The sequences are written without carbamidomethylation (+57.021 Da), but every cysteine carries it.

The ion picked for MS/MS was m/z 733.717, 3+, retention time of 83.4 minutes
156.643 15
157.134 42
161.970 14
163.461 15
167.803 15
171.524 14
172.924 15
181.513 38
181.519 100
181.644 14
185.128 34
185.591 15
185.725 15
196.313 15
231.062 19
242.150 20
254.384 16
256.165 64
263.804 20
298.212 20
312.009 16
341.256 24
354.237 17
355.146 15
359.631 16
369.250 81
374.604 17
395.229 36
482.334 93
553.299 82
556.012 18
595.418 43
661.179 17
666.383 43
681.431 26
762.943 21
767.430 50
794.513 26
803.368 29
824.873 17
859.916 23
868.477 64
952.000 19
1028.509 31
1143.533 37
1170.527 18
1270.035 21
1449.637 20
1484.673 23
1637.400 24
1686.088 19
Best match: LAAIIIQAFDDCTTIGTTFK
Confidence: 99%
Other possibilities: none
Chemical formula: C99H159N23O31S; Matched intensity: 54%; Bonds covered: 13 of 19; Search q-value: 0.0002
Fragment annotation: 395.229 = y3 | 553.299 = y5 | 666.383 = y6 | 767.430 = y7 | 868.477 = y8 | 1028.509 = y9 | 1143.533 = y10 | 185.128 = b2 | 256.165 = b3 | 369.250 = b4 | 482.334 = b5 | 595.418 = b6 | 794.513 = b8 | 157.134 = a2 | 341.256 = a4 | 231.062 = DD internal | 242.150 = IQ internal | 298.212 = AII internal

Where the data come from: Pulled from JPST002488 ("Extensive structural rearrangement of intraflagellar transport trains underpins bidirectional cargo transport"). Sample: Chlamydomonas reinhardtii. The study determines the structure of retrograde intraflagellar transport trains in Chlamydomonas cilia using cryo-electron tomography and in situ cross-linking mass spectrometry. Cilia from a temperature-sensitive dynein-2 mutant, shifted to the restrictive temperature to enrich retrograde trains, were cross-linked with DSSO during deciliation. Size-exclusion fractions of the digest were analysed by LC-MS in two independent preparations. Experimental condition: strain: CC-4422 (dhc1b-3, mt+); genotype: dhc1b-3 temperature-sensitive dynein-2 heavy chain mutant; material: cilia; treatment: 34 °C for 10 hours, in situ DSSO cross-linking; medium: Tris-acetate-phosphate (TAP); extract: DSSO cross-linked peptides, size exclusion chromatography fraction; fraction: SEC C4. Protease for the digest: trypsin. The instrument used was Orbitrap Eclipse.